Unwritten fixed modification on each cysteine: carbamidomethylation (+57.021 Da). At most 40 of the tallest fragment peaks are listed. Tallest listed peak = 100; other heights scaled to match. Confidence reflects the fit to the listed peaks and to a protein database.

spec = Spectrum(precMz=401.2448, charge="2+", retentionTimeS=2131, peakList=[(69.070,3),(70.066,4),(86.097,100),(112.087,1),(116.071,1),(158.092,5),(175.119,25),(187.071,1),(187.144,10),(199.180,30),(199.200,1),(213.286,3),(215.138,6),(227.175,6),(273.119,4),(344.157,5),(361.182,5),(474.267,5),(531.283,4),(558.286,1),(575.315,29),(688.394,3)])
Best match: IITLADR
Match probability: 99%
Modified residues: none
Error: -0.7 ppm
Explained intensity: 94%
Backbone bonds with an ion: 5 of 6
Order not shown by the fragments: A5-D6
Interpreted peaks:
86.097	imm L/I
112.087	imm R-NH3
158.092	y1-NH3
175.119	y1
187.071	int. AD
187.144	int. IT-CO
199.180	a2
215.138	int. IT
227.175	b2
273.119	y2-NH3
344.157	y3-NH3
361.182	y3
474.267	y4
558.286	y5-NH3
575.315	y5
688.394	y6

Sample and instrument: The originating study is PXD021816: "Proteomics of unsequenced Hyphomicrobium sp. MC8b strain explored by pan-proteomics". organism=Hyphomicrobium sp. MC8b. The sample was digested using trypsin. The mass spectrometer was Q Exactive HF.